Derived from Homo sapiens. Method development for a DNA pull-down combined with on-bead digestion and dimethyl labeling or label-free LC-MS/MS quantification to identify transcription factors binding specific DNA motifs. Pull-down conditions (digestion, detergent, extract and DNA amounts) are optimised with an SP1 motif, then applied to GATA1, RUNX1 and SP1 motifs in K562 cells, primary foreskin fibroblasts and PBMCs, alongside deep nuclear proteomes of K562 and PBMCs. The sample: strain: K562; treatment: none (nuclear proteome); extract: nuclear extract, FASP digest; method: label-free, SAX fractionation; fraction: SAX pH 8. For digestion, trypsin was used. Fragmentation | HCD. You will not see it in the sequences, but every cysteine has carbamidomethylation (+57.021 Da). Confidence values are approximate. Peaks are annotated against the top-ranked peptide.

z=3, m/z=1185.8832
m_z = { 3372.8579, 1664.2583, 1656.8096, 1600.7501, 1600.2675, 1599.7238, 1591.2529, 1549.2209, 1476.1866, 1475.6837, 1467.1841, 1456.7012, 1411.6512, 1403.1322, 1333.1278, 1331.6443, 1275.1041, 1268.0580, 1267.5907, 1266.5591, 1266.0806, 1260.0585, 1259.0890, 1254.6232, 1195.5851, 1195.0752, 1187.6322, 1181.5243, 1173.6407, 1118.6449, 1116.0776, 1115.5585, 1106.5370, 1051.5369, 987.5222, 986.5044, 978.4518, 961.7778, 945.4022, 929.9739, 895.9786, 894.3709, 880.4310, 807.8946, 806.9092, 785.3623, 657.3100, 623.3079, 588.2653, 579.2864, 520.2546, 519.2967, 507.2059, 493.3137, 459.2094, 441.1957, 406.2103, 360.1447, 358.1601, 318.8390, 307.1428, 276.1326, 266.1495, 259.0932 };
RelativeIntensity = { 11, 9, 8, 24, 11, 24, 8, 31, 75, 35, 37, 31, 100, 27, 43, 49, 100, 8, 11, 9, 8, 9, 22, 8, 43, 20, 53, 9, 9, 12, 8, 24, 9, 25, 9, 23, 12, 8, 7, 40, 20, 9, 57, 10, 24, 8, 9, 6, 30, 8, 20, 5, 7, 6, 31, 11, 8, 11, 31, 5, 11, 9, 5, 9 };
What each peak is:
m/z 307.14: y2 +CK
m/z 406.21: y3 +V
m/z 520.25: y4 +N
m/z 657.31: y5 +H
m/z 785.36: y6 +Q
m/z 945.40: y7 +C
m/z 1456.70: y12
m/z 806.91: y13^2+ +R
m/z 880.43: y14^2+ +F
m/z 929.97: y15^2+ +V
m/z 986.50: y16^2+ +L
m/z 1195.08: y19^2+ +CQE
m/z 1275.10: y20^2+ +C
m/z 1331.64: y21^2+ +I
m/z 1411.65: y22^2+ +C
m/z 1475.68: y23^2+ +Q
m/z 1549.22: y24^2+ +F
m/z 1599.72: y25^2+ +T
m/z 1664.26: y26^2+ +E
m/z 358.16: b3 +VEE
m/z 459.21: b4 +T
m/z 894.37: b7 +FQC
m/z 1106.54: y18-17^2+
m/z 1266.08: y20-18^2+
m/z 1266.56: y20-17^2+
m/z 1403.13: y22-17^2+
m/z 1467.18: y23-17^2+
m/z 1591.25: y25-17^2+
m/z 441.20: b4-18
m/z 588.27: b5-18
m/z 259.09: int(EE)
m/z 276.13: int(FQ)
m/z 507.21: int(EETF)
m/z 1195.59: y19^2+ isotope
m/z 1476.19: y23^2+ isotope
Candidate peptides:
  VEETFQCICCQELVFRPITTVCQHNVCK [near certain]
Chemical formula: C150H239N43O47S5
Calculated mass: 3554.6237 Da
Precursor mass error: +1.1 ppm
Protein: E3 ubiquitin-protein ligase UHRF1 (UHRF1, Q96T88)
Taxon: Homo sapiens
Precursor neutral mass: 3554.628 Da